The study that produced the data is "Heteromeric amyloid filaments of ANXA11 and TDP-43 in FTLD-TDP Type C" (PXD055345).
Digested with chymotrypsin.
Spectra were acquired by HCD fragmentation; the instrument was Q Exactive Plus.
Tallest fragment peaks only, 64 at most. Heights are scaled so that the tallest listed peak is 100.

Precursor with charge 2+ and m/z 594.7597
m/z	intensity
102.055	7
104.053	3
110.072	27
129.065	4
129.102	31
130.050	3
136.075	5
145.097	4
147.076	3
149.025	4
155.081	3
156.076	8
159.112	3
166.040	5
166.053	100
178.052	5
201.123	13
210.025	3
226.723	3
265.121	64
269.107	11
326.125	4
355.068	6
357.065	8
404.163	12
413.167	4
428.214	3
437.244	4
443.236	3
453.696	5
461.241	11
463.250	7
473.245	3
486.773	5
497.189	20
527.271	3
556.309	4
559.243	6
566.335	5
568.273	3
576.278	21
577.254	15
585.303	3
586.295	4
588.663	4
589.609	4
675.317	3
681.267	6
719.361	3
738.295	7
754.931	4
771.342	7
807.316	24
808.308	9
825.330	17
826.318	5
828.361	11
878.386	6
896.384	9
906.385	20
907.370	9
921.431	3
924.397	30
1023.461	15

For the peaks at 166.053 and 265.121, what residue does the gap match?
A residue mass of 99.068, that of valine (V), matches the observed gap of 99.068.

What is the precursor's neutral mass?
1187.505 Da = 2 × (m/z − 1.00728).

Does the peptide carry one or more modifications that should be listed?
Yes, specifically oxidation on M12.

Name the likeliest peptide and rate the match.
{"MHGGNPSGSVVM[+15.9949]": "almost certain, 99%"}

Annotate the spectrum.
y1 (166.053), y2 (265.121), b2 (269.107), b3 (326.125), b5 (497.189), b7 (681.267), b8 (738.295), b9 (825.330), b9 2+ (413.167), b10 (924.397), b11 (1023.461), y1-CH4SO (102.055), y2-CH4SO (201.123), y6-H2O (577.254), b9-H2O (807.316), b9-NH3 (808.308), b9-H2O 2+ (404.163), b10-H2O (906.385), b10-NH3 (907.370), b10-H2O 2+ (453.696), PSGSV internal (428.214), imm. M (104.053), imm. H (110.072)

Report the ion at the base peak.
For m/z 166.053, the assignment is y1: the last residue (M), charge 1+.

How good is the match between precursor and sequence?
The theoretical value, m/z 594.7604, yields a relative error of -1.2 ppm.